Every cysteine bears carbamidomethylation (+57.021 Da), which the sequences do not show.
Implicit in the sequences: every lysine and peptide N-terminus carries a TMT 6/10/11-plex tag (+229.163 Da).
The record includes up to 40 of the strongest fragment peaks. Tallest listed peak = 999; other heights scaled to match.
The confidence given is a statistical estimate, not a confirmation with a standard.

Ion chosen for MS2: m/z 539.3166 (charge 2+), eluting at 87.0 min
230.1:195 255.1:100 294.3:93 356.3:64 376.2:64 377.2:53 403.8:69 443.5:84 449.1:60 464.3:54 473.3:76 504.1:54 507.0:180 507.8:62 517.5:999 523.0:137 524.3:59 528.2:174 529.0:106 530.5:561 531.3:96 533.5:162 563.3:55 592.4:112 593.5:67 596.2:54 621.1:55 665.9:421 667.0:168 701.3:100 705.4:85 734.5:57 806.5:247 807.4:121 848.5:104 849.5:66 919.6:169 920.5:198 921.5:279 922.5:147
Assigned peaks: 530.5 parent-H2O^2+, 806.5 b5, 807.4 b5 isotope, 592.4 b3, 255.1 y2-NH3, 701.3 y6, 705.4 b4, 356.3 y3-NH3, 464.3 b2, 596.2 y5-H2O
Interpretation: FSQITPR, probability 0.99
Modified residues: only the fixed ones; Chemical formula: C46[13C]4H81N12[15N]O13; Calculated mass: 1076.6181 Da; Precursor error: +0.5 ppm; Explained intensity: 25%

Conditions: Sampled organism(s): Homo sapiens. Enzyme: trypsin. These are CID spectra acquired on Orbitrap Fusion. Fragment m/z values are accurate only to about 0.5.